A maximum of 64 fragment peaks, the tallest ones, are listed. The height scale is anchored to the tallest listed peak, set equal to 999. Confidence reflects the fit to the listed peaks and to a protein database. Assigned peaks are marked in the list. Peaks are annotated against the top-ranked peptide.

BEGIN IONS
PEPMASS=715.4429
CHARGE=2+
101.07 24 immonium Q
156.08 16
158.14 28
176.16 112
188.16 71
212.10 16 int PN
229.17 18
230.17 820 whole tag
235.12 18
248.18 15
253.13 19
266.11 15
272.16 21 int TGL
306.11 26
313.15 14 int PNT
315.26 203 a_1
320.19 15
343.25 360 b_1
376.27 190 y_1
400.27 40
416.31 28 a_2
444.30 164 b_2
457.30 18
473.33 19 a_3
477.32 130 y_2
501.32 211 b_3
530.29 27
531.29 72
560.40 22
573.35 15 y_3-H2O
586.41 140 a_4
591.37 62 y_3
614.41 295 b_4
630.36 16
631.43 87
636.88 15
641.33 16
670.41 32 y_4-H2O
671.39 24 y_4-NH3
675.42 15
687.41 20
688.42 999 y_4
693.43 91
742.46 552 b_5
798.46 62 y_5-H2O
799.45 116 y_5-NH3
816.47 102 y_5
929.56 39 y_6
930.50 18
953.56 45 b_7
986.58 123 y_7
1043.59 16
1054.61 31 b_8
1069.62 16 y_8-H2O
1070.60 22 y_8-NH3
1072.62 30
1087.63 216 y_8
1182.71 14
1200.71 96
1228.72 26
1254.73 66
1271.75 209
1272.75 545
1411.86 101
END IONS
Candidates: {"(+229.16)-LTGLQPNTK(+229.16)": 0.99}
Mods: a TMT 6/10/11-plex tag on the N-terminus and a TMT 6/10/11-plex tag on K9; Formula: C58[13C]8H114N14[15N]2O18; Monoisotopic mass: 1428.8706 Da; Error: +0.4 ppm; Matched intensity: 73%; Bonds covered: 8 of 8; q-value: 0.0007; From protein: Purple acid phosphatase (NEMVEDRAFT_v1g208279, A7S863); Residues: 106-114; Organism: Nematostella vectensis; Observed mass: 1428.871 Da

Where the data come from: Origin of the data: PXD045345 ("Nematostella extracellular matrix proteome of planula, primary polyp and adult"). Derived from Nematostella vectensis. The sample: material: decellularized mesoglea (extracellular matrix). Protease: trypsin. MS used: Q Exactive.